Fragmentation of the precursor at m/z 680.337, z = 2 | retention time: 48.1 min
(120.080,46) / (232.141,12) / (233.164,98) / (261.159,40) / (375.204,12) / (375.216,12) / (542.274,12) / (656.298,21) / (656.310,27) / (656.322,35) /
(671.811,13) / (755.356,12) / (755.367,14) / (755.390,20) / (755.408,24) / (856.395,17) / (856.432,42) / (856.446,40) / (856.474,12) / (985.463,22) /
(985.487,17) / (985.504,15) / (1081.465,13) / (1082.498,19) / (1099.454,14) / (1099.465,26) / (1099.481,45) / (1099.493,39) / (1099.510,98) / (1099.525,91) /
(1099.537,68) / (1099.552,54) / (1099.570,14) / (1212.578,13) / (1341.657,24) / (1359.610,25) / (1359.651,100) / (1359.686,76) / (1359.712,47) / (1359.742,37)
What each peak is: y2 232.141, y4 542.274, y5 656.310, y6 755.390, y7 856.432, y8 985.463, y9 1099.510, y10 1212.578, b2 261.159, b3 375.204, y9-NH3 1082.498, a2 233.164, immonium F 120.080
Best candidate: FINETVNFYGR (confidence 99%)
Theoretical neutral mass: 1358.6619 Da
Explained intensity: 34%
Backbone bonds with an ion: 8 of 10
Precursor neutral mass: 1358.659 Da
Stretches of unproven order: F8-Y9, G10-R11

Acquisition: The analysed material came from Gossypium hirsutum. Experimental condition: material: cottonseed meal protein isolate; treatment: gossypol removal (phosphoric acid in ethanol). Digestion of the proteins employed trypsin. Acquired on TripleTOF 6600.